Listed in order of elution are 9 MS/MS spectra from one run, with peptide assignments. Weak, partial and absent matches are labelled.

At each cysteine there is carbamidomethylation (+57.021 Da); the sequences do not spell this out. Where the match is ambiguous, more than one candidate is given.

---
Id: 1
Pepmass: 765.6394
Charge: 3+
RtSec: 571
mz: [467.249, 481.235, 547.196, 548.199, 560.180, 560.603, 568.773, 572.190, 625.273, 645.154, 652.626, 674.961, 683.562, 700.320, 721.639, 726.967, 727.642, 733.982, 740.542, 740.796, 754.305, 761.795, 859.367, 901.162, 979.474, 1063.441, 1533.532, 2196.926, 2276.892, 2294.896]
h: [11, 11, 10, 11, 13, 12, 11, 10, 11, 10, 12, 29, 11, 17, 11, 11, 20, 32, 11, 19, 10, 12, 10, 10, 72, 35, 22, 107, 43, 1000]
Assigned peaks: prec 2294.896
Plausible peptides:
#1 S[+79.9663]SSKDSRPS[+79.9663]QAAGDNQGDEAK [speculative, 10%]
#2 S[+79.9663]SSKDS[+79.9663]RPSQAAGDNQGDEAK [speculative, 10%]
#3 S[+79.9663]SS[+79.9663]KDSRPSQAAGDNQGDEAK [speculative, 5%]
#4 S[+79.9663]S[+79.9663]SKDSRPSQAAGDNQGDEAK [speculative, 5%]
Localization is not certain.

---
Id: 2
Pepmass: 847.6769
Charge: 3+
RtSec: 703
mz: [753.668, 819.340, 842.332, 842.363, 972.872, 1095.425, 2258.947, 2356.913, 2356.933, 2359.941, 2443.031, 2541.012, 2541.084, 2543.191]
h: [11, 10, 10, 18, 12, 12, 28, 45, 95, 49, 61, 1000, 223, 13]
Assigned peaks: y23 2356.933, y23-H3PO4 2258.947, prec 2541.012
Plausible peptides:
#1 SPPASSAASADQHSQSGSSS[+79.9663]DNTER [speculative, 10%]
#2 SPPASSAASADQHSQSGSS[+79.9663]SDNTER [speculative, 10%]
#3 SPPASSAASADQHSQSGS[+79.9663]SSDNTER [speculative, 10%]
#4 SPPASSAASADQHSQS[+79.9663]GSSSDNTER [speculative, 5%]
Localization is not certain.

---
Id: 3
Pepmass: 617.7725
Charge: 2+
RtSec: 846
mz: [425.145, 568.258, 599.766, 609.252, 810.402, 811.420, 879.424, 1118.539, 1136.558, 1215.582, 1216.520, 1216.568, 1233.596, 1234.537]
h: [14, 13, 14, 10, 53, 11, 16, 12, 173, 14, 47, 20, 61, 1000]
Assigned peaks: y8 810.402, b3 +KES[+79.9663] 425.145, y9-H3PO4 879.424, prec-NH3(2+) 609.252, prec 1234.537
Plausible peptides:
#1 KES[+79.9663]PTSSSFGK [tentative, 60%]

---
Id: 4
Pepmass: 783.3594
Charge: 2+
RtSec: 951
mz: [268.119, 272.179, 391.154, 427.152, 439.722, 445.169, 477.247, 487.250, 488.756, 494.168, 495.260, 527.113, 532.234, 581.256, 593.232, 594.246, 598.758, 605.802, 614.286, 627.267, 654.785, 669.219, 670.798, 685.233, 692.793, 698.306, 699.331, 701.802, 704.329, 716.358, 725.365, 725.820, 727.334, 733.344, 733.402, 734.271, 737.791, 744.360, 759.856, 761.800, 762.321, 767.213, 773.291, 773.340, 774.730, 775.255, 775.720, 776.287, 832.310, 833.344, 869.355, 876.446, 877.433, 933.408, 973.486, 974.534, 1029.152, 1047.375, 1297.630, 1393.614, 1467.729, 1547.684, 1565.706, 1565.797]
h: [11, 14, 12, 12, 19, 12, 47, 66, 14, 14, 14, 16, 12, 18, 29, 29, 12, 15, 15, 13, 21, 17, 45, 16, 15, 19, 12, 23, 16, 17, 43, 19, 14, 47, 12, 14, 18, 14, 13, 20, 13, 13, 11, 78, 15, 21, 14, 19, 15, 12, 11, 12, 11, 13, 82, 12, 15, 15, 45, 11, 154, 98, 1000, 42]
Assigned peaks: y6 725.365, y8 +TF 973.486, y8(2+) 487.250, y11 +VQP 1297.630, b5 593.232, b5-H3PO4 495.260, prec 1565.706
Plausible peptides:
#1 TS[+79.9663]VQPTFTASQYR [speculative, 30%]
#2 VAS[+79.9663]SPAPPEGPSHPR [speculative, 10%]
#3 T[+79.9663]SVQPTFTASQYR [speculative, 5%]

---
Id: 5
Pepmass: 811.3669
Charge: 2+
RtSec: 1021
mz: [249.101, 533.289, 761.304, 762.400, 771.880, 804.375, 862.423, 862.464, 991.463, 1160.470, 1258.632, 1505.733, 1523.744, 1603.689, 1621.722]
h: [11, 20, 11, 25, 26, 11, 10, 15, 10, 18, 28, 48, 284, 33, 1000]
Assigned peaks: y8 862.423, y9 +E 991.463, b10 1160.470, y12-H3PO4 1258.632, b2-NH3 249.101, b5-H3PO4 533.289, prec 1621.722
Plausible peptides:
#1 HQVS[+79.9663]VEGTNQTDVK [good, 90%]
Precursor mass error: +2.9 ppm; Share of listed intensity explained: 71%; Protein: Mediator of DNA damage checkpoint protein 1 (MDC1, Q14676); Taxon: Homo sapiens

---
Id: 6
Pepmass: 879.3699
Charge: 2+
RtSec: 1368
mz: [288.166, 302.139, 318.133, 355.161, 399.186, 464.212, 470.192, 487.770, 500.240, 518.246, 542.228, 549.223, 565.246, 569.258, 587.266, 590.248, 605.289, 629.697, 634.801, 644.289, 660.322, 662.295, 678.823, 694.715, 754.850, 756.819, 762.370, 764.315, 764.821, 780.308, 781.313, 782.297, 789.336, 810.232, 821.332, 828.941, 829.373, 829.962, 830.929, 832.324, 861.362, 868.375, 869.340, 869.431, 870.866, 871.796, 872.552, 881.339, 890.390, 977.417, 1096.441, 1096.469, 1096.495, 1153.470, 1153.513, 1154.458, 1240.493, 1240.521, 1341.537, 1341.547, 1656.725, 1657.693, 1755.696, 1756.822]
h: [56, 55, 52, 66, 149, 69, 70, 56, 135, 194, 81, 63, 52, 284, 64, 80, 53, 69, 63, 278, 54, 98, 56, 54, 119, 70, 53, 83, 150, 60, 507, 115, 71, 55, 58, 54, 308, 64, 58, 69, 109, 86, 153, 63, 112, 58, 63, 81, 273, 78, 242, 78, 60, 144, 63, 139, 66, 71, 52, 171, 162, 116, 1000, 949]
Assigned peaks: y7 781.313, y10 +PMS 1096.441, y11 +G 1153.470, y12 +S 1240.493, y13 +T 1341.537, y15(2+) +SV 764.315, b3 +TES 318.133, b5 +VT 518.246, b6 +S 605.289, b7 +G 662.295, b9 +PM 890.390, b10 +S 977.417, b4-H2O 399.186, b5-H2O 500.240, b6-H2O 587.266, b7-H2O 644.289, prec-NH3(2+) 870.866, internal PMSPE 542.228, y15(2+)+i 764.821
Plausible peptides:
#1 TESVTSGPMSPEGS[+79.9663]PSK [fair, 70%]
#2 TESVTSGPMSPEGSPS[+79.9663]K [speculative, 25%]
Localization is not certain.
Protein: Beta-adducin (ADD2, P35612); Taxon: Homo sapiens

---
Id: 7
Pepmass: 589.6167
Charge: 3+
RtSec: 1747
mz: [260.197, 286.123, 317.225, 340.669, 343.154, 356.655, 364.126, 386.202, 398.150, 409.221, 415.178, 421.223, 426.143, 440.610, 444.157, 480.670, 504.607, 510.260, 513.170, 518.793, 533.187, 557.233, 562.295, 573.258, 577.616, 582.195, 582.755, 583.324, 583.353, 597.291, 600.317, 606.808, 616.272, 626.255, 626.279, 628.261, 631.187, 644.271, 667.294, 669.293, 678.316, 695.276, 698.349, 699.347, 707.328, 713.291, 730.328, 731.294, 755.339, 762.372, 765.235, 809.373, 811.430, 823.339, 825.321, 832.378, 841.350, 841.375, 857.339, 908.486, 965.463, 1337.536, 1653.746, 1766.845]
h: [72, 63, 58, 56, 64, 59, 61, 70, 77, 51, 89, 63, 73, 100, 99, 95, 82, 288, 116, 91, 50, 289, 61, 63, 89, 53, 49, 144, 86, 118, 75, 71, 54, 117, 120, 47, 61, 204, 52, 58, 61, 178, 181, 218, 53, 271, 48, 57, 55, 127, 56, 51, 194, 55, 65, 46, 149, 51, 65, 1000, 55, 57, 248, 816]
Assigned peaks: y2 +IK 260.197, y5 +HEG 583.324, y6 +D 698.349, y7 +I 811.430, y8 +P 908.486, y10(2+) +SQ 562.295, y14 1653.746, b3 +IY[+79.9663]S 444.157, b4 +L 557.233, b5 +S 644.271, b6 +S 731.294, y6-H2O(2+) 340.669, y9-NH3(2+) 510.260, y11-NH3(2+) 597.291, b3-H2O 426.143, b5-H2O 626.255, b6-H2O 713.291, b7-H2O 841.350, a5 616.272, prec 1766.845
Plausible peptides:
#1 IY[+79.9663]SLSSQPIDHEGIK [firm, 99%]
Precursor mass error: -0.3 ppm; Share of listed intensity explained: 58%; Protein: Phosphofurin acidic cluster sorting protein 1 (PACS1, Q6VY07); Taxon: Homo sapiens

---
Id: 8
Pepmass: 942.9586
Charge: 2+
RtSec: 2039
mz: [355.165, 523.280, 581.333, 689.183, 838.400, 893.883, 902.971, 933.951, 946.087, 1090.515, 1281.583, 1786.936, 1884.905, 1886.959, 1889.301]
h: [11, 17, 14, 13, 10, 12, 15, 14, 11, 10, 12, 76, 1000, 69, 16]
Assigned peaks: b6 581.333, b12 1281.583, prec-H2O(2+) 933.951, prec 1884.905
Plausible peptides:
#1 LPALGEAHVS[+79.9663]PEVATADK [tentative, 60%]

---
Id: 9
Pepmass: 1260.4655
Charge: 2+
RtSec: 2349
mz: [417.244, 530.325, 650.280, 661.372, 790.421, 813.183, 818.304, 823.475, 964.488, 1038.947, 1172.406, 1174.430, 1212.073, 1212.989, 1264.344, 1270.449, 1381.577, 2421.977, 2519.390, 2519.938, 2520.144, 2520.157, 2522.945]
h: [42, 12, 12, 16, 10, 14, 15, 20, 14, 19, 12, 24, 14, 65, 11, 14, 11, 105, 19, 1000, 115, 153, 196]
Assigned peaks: y3 +EIR 417.244, y4 +L 530.325, y5 +M 661.372, y6 +E 790.421, y19(2+) 1174.430, b11-H3PO4 1172.406, prec 2519.938
Plausible peptides:
#1 TAAGEY[+79.9663]DSVS[+79.9663]ESEDEEMLEIR [speculative, 25%]
#2 TAAGEY[+79.9663]DSVSES[+79.9663]EDEEMLEIR [speculative, 20%]
#3 TAAGEY[+79.9663]DS[+79.9663]VSESEDEEMLEIR [speculative, 20%]
#4 TAAGEYDS[+79.9663]VS[+79.9663]ESEDEEMLEIR [speculative, 10%]
Localization is not certain.

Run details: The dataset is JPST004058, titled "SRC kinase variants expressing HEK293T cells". Sample origin: Homo sapiens. HEK293T cells expressing GFP-fused SRC kinase domain variants were compared with GFP-only control cells. Phosphopeptides were enriched and analysed by phosphoproteomics to study the effects of the variants. The sample: strain: HEK293T; material: cell lysate; extract: TiO2 phosphopeptide enrichment. The proteins had been digested by trypsin.